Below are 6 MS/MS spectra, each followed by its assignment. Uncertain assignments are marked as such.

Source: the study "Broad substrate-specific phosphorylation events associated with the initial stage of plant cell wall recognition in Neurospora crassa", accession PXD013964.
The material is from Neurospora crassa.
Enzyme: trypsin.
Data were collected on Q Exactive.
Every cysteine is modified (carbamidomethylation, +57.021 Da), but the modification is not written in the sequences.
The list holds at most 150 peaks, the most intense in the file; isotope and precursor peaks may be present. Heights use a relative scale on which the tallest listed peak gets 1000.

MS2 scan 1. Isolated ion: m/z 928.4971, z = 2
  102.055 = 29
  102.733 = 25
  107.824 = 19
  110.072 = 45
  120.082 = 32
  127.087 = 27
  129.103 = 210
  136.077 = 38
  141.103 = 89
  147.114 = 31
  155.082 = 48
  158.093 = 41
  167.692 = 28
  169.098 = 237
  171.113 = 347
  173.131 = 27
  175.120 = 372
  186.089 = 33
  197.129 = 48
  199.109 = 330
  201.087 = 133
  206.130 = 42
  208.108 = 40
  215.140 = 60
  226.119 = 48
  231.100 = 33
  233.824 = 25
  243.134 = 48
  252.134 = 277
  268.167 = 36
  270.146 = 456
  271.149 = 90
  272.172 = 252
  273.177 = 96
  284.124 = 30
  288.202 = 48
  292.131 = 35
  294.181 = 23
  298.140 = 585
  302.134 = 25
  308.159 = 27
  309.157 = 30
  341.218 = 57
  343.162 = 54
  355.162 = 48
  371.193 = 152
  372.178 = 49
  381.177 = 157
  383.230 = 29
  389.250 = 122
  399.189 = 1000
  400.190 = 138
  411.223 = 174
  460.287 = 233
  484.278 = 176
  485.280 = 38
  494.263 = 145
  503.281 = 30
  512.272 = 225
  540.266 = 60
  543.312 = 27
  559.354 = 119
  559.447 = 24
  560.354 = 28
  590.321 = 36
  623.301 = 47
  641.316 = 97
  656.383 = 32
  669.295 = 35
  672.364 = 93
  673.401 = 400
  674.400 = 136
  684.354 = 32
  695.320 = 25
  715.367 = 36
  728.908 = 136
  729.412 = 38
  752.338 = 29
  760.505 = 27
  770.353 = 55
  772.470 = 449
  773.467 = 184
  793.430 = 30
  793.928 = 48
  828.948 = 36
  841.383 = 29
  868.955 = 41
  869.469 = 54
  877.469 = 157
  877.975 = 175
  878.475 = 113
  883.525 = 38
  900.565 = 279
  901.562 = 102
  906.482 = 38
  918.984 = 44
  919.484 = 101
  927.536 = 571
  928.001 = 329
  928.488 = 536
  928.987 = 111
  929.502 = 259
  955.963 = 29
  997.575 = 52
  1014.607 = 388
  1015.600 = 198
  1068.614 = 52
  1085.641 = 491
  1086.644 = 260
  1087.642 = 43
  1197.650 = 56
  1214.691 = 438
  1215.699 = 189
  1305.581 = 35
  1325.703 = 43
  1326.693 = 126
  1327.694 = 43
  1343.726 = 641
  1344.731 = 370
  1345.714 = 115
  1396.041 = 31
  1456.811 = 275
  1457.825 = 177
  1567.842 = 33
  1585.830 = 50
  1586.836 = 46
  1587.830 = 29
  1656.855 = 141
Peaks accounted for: 399.19 [b4], 1343.73 [y12], 298.14 [internal-PAE], 1085.64 [y10], 270.15 [b3], 772.47 [y7], 1214.69 [y11], 673.40 [y6], 1014.61 [y9], 175.12 [y1], 1344.73 [y12 M+1], 171.11 [a2], 199.11 [b2], 928.00 [prec^2+], 900.57 [y8], 252.13 [b3-H2O], 1456.81 [y13], 1086.64 [y10 M+1], 169.10 [internal-PA], 460.29 [y4], 512.27 [b5], 1215.70 [y11 M+1], 773.47 [y7 M+1], 1457.83 [y13 M+1], 484.28 [a5], 877.98 [y16^2+ M+1], 411.22 [internal-PAEI], 381.18 [b4-H2O], 877.47 [y16^2+], 371.19 [a4], 494.26 [b5-H2O], 400.19 [b4 M+1], 674.40 [y6 M+1], 728.91 [y13^2+], 201.09 [internal-AE], 1326.69 [y12-NH3], 389.25 [y3], 559.35 [y5], 878.48 [y16^2+ M+2], 901.56 [y8 M+1], 919.48 [prec-NH3^2+], 641.32 [b6], 672.36 [y12^2+], 271.15 [b3 M+1], 141.10 [internal-PA-CO], 215.14 [internal-TL], 540.27 [internal-PAEIE], 1197.65 [y11-NH3], 770.35 [b7], 1068.61 [y10-NH3], 997.58 [y9-NH3], 1585.83 [y14], 372.18 [internal-EIE], 197.13 [internal-TL-H2O], 288.20 [y2], 793.93 [y14^2+ M+1], 243.13 [internal-EI], 623.30 [b6-H2O], 1586.84 [y14 M+1], 918.98 [prec-H2O^2+], 1087.64 [y10 M+2], 1325.70 [y12-H2O], 1327.69 [y12-NH3 M+1], 158.09 [y1-NH3], 868.96 [y16-NH3^2+], 729.41 [y13^2+ M+1], 485.28 [a5 M+1], 883.53 [y8-NH3], 828.95 [y15^2+], 1567.84 [y14-H2O], 186.09 [internal-AN], 656.38 [y6-NH3], 793.43 [y14^2+], 1587.83 [y14 M+2], 841.38 [b8], 102.06 [imm. E], 752.34 [b7-H2O], 560.35 [y5 M+1]
Rank 1: TPAEIEEANKVNVATLR via the M+1 peak
Estimated confidence: confident, 99%
Molecular formula: C79H135N23O28; Calculated monoisotopic mass: 1853.9847 Da

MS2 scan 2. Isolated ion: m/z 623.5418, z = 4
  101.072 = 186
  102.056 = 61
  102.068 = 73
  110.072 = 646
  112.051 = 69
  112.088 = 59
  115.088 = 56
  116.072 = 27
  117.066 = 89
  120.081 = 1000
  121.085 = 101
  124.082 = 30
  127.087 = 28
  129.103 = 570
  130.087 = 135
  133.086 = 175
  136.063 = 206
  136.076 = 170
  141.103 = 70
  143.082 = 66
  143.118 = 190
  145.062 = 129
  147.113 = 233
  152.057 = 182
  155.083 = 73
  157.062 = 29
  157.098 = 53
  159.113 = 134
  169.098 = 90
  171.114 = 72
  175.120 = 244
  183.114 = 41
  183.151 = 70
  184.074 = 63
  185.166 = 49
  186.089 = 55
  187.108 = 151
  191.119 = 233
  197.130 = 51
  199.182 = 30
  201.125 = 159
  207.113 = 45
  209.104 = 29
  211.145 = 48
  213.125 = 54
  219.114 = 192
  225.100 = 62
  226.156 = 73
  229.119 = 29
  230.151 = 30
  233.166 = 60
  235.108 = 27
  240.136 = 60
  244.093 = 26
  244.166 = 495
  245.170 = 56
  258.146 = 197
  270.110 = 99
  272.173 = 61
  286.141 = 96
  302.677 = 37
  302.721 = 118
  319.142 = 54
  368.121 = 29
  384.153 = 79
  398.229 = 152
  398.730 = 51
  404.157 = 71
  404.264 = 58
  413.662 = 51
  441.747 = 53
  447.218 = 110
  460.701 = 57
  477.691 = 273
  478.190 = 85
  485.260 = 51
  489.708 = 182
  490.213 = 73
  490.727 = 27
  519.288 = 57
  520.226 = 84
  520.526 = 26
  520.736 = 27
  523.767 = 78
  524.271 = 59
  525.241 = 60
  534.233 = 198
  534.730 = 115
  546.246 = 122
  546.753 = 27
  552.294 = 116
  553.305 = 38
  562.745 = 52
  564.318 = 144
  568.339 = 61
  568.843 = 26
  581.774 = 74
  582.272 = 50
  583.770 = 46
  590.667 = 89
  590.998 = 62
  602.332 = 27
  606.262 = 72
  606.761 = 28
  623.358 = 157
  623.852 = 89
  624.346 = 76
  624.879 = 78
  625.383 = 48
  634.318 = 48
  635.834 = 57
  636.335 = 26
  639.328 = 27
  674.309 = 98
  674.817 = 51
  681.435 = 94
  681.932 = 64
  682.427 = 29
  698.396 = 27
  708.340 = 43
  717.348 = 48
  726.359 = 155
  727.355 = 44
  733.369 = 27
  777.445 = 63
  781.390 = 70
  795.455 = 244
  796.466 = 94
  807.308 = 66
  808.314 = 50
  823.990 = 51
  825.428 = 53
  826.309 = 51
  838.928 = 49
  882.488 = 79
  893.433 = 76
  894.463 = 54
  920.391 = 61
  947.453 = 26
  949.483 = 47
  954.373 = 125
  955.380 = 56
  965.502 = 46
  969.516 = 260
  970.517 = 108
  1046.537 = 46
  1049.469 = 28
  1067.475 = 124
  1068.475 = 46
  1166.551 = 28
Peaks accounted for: 120.08 [imm. F], 110.07 [imm. H], 129.10 [y1-H2O], 244.17 [y2], 969.52 [y9-H3PO4], 795.46 [y7-H3PO4], 147.11 [y1], 258.15 [b3], 101.07 [imm. Q], 398.23 [y7-H3PO4^2+], 130.09 [y1-NH3], 145.06 [b2], 1067.48 [y9], 447.22 [y7^2+], 970.52 [y9-H3PO4 M+1], 121.09 [imm. F M+1], 117.07 [a2], 882.49 [y8-H3PO4], 893.43 [y7], 226.16 [y2-H2O], 606.26 [b11^2+], 240.14 [b3-H2O], 525.24 [y9-H2O^2+], 112.09 [imm. R-NH3], 245.17 [y2 M+1], 441.75 [y8-H3PO4^2+], 398.73 [y7-H3PO4^2+ M+1], 485.26 [y9-H3PO4^2+], 838.93 [y15-H3PO4^2+], 1068.48 [y9 M+1], 230.15 [a3], 368.12 [internal-HDD], 1166.55 [y10], 1049.47 [y9-H2O], 606.76 [b11^2+ M+1], 698.40 [y6-H3PO4], 490.73 [y8^2+]
Rank 1: SGIFSSHHDDQLVSSPSQRT(ph)PK via the M+1 peak
Estimated confidence: likely, 75%
Other candidates: SGIFSSHHDDQLVSSPS(ph)QRTPK via the M+1 peak, unlikely, 15%
Too few site-determining ions to place the modification firmly.

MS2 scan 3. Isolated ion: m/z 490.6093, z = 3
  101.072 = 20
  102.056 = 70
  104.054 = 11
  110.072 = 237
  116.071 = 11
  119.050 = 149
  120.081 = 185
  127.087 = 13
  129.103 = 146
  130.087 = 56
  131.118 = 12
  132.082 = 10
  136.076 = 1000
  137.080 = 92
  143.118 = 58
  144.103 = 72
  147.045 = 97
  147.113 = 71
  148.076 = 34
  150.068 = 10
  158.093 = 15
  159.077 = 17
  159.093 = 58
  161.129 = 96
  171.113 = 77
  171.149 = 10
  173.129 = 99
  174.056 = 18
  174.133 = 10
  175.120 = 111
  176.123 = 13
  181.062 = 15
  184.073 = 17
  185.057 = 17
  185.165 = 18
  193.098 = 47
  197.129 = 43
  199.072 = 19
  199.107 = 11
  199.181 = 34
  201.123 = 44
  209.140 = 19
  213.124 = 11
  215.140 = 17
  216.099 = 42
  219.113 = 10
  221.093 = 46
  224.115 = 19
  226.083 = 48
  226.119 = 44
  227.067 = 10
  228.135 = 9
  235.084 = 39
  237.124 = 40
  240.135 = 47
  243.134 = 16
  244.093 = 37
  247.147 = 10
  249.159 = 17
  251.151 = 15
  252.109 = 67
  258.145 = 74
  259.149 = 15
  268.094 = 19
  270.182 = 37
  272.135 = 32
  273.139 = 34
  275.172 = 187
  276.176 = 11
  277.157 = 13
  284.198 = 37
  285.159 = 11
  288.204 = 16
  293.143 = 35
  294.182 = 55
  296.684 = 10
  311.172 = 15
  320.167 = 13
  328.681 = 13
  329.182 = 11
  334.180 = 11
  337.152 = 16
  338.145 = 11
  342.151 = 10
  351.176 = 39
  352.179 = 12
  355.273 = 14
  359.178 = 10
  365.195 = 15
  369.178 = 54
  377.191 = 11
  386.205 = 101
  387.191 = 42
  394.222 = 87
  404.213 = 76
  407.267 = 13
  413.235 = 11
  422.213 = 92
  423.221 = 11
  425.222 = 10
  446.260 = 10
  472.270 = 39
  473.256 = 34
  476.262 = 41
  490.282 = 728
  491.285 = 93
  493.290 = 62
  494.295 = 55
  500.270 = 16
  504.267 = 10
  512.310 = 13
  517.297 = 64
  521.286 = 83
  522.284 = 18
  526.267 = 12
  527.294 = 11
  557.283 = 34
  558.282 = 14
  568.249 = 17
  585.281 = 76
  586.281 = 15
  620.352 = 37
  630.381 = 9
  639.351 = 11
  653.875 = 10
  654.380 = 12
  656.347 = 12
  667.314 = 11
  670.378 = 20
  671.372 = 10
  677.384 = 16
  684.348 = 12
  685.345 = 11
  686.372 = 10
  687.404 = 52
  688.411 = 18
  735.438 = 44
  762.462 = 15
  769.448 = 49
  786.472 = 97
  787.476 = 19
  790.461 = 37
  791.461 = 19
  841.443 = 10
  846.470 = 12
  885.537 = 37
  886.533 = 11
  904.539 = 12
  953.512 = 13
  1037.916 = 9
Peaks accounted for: nothing assigned
Rank 1: no confident match

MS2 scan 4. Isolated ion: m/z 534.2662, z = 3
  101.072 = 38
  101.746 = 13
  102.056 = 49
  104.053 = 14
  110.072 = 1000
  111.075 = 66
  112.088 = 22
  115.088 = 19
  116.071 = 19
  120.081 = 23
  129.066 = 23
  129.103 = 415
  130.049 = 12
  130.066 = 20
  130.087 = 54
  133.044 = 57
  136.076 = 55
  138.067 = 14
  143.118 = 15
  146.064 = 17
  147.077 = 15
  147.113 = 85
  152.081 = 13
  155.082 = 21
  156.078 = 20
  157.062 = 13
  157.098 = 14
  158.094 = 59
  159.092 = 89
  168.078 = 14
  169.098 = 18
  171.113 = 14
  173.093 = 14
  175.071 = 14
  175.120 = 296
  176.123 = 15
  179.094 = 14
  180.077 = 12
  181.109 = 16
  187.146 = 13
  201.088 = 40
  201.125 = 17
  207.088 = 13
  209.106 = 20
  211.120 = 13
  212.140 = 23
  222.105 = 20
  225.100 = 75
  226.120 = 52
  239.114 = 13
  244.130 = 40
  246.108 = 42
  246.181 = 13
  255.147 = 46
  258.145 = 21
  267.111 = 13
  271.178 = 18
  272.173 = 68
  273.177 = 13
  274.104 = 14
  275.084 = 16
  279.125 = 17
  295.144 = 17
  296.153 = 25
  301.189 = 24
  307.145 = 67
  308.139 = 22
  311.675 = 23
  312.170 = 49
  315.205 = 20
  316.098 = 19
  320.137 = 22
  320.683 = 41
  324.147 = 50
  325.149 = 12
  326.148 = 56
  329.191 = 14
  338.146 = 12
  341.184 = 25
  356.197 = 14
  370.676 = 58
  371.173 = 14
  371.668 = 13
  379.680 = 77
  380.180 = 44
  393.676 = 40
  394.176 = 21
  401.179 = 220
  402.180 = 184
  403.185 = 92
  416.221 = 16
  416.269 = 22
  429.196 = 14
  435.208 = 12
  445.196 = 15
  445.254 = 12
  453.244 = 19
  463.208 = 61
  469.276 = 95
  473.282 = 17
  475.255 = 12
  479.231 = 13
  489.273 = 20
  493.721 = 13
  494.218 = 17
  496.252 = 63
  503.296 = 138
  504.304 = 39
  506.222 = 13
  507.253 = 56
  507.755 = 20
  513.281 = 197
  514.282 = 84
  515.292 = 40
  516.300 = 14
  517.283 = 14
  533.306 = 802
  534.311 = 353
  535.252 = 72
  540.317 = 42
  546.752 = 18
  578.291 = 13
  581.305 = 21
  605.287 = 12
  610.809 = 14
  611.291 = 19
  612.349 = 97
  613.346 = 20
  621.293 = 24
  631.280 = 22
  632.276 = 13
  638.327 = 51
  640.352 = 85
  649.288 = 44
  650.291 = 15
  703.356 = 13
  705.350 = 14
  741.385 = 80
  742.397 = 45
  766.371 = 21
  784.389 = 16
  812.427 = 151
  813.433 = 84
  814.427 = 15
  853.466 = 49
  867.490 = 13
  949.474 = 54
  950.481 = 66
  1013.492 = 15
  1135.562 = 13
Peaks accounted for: 110.07 [imm. H], 175.12 [y1], 513.28 [y5], 812.43 [y8], 612.35 [y6], 159.09 [imm. W], 514.28 [y5 M+1], 813.43 [y8 M+1], 741.39 [y7], 225.10 [b2], 272.17 [y2], 111.08 [imm. H M+1], 496.25 [y5-NH3], 463.21 [b4], 158.09 [y1-NH3], 326.15 [b3], 324.15 [internal-HW], 102.06 [imm. E], 312.17 [y3-NH3], 255.15 [y2-NH3], 649.29 [b5], 393.68 [b6^2+], 201.09 [internal-AE], 341.18 [internal-VPSG], 296.15 [internal-HW-CO], 621.29 [a5], 631.28 [b5-H2O], 112.09 [imm. R-NH3], 308.14 [b3-H2O], 320.14 [internal-HAE-H2O], 155.08 [internal-GP], 394.18 [b6^2+ M+1], 209.11 [internal-HA], 494.22 [b8^2+ M+1], 181.11 [internal-HA-CO], 650.29 [b5 M+1], 176.12 [y1 M+1], 445.20 [b4-H2O], 173.09 [internal-AE-CO], 429.20 [b7^2+], 329.19 [y3], 1135.56 [y10], 493.72 [b8^2+], 211.12 [internal-TH-CO], 239.11 [internal-TH], 207.09 [b2-H2O], 273.18 [y2 M+1], 325.15 [internal-HW M+1], 338.15 [internal-HAE]
Rank 1: HSTHWHAEVPSGPR via the M+3 peak
Estimated confidence: confident, 99%
Molecular formula: C70H100N24O20; Calculated monoisotopic mass: 1596.7546 Da

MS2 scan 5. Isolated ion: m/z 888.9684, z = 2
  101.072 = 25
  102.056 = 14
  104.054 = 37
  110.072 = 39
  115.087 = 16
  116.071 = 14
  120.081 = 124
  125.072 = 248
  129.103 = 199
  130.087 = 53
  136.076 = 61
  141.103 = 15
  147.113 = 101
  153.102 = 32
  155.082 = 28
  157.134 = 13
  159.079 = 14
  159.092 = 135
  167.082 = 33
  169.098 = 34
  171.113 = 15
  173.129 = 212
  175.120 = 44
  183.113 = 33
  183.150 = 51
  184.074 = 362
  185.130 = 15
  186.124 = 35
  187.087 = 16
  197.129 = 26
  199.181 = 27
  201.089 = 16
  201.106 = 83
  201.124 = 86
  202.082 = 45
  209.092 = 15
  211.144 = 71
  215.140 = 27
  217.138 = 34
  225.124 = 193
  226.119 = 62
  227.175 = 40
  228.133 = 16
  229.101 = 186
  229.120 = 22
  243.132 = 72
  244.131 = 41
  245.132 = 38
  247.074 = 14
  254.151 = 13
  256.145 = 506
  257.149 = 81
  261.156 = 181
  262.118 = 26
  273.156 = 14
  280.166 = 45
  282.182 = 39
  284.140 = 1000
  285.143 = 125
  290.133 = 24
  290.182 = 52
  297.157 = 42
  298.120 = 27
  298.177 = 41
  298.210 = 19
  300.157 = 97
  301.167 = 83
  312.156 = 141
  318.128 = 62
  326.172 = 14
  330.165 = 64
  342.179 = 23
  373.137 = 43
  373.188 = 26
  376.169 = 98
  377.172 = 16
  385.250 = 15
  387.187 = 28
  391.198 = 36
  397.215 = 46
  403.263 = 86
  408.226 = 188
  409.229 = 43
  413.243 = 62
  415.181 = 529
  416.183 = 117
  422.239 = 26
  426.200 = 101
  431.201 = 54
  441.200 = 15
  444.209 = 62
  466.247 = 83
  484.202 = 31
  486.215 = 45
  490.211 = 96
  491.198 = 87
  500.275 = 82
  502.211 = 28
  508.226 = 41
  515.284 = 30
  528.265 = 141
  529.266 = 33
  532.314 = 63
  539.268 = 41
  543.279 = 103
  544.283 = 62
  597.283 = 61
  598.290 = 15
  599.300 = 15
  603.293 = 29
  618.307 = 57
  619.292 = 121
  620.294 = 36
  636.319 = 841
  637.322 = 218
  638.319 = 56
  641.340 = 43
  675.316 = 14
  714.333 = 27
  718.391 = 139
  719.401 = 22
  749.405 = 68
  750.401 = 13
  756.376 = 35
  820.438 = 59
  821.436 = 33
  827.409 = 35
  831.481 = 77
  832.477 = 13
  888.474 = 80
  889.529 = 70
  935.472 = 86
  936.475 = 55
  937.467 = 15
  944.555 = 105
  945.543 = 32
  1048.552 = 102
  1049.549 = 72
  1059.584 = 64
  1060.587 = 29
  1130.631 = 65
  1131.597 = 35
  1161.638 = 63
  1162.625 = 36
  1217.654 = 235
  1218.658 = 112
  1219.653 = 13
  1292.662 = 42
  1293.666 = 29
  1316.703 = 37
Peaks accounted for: 636.32 [y5], 415.18 [internal-PWM], 637.32 [y5 M+1], 173.13 [a2], 129.10 [y1-H2O], 408.23 [y3], 261.16 [y2], 528.27 [internal-LPWM], 159.09 [imm. W], 120.08 [imm. F], 619.29 [y5-NH3], 416.18 [internal-PWM M+1], 1048.55 [y9], 147.11 [y1], 376.17 [internal-PMF], 300.16 [internal-IDA], 490.21 [internal-PMFN], 935.47 [y8], 201.12 [b2], 466.25 [b4-H2O], 1049.55 [y9 M+1], 749.41 [y6], 1161.64 [y10], 413.24 [internal-IIDA], 597.28 [b5-H2O], 820.44 [y7], 936.48 [y8 M+1], 130.09 [y1-NH3], 280.17 [b3-H2O], 409.23 [y3 M+1], 539.27 [y4], 298.18 [b3], 244.13 [y2-NH3], 282.18 [internal-ALP], 104.05 [imm. M], 391.20 [y3-NH3], 620.29 [y5-NH3 M+1], 756.38 [internal-PWMIID], 529.27 [internal-LPWM M+1], 183.11 [b2-H2O], 821.44 [y7 M+1], 377.17 [internal-PMF M+1], 598.29 [b5-H2O M+1]
Rank 1: SLPWMIIDALPMFNK via the M+1 peak
Estimated confidence: confident, 99%
Molecular formula: C84H130N18O20S2; Calculated monoisotopic mass: 1774.9150 Da

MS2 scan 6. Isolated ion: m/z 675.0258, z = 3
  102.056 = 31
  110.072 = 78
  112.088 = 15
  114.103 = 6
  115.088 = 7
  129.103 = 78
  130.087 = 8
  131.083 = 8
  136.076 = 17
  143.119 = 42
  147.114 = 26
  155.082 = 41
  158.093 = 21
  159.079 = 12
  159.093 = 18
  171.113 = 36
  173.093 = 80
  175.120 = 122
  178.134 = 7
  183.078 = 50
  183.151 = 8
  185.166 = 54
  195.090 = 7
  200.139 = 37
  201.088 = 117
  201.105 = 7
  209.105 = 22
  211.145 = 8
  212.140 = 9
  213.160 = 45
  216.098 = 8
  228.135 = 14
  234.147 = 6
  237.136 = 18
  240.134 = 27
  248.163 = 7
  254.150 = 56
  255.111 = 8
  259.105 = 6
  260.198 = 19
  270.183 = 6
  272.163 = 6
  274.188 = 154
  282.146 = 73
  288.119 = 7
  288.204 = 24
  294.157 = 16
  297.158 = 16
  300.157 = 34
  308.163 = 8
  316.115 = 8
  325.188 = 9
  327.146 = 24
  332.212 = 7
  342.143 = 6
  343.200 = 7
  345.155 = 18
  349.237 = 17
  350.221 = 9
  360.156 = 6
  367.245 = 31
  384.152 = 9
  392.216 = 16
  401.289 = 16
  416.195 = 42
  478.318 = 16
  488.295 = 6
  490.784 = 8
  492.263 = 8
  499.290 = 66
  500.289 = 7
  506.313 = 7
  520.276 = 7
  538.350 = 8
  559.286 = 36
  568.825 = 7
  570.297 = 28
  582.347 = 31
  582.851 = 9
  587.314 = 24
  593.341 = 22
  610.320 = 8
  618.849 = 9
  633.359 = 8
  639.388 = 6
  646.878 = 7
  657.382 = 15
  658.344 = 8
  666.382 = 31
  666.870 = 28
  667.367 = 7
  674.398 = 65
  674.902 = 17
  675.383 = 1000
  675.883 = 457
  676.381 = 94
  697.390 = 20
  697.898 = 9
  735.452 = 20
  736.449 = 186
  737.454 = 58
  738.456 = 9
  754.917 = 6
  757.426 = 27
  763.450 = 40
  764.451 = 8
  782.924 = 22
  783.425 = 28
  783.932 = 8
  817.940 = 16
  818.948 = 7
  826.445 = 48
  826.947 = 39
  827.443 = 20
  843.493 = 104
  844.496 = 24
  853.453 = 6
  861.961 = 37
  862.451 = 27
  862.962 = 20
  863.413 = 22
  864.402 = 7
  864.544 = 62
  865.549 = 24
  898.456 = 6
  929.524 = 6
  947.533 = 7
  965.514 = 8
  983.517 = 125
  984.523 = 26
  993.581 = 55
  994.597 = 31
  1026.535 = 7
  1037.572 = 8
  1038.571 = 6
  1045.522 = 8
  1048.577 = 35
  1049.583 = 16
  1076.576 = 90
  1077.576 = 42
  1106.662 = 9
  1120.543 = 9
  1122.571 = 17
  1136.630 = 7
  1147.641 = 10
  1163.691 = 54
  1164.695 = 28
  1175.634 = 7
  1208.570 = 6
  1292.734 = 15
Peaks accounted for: 736.45 [y6], 175.12 [y1], 201.09 [b2], 173.09 [a2], 110.07 [imm. H], 282.15 [b3-H2O], 864.54 [y7], 737.45 [y6 M+1], 993.58 [y8], 1163.69 [y10], 183.08 [b2-H2O], 826.45 [y15^2+], 826.95 [y15^2+ M+1], 861.96 [y16^2+], 300.16 [b3], 582.35 [y10^2+], 102.06 [a1], 1164.70 [y10 M+1], 783.43 [y14^2+ M+1], 865.55 [y7 M+1], 288.20 [y2], 782.92 [y14^2+], 158.09 [y1-NH3], 697.39 [y12^2+], 827.44 [y15^2+ M+2], 401.29 [y3], 817.94 [y15-NH3^2+], 1292.73 [y11], 112.09 [imm. R-NH3], 738.46 [y6 M+2], 582.85 [y10^2+ M+1], 1106.66 [y9], 697.90 [y12^2+ M+1], 783.93 [y14^2+ M+2], 216.10 [internal-ASG], 538.35 [y4], 288.12 [internal-TEG], 646.88 [y11^2+], 259.11 [internal-SGN], 853.45 [y16-NH3^2+], 272.16 [a3], 639.39 [y5], 488.30 [y8-H2O^2+]
Rank 1: EAVASGNTEGLEKPTHLLR via the M+1 peak
Estimated confidence: confident, 99%
Molecular formula: C86H144N26O30; Calculated monoisotopic mass: 2021.0542 Da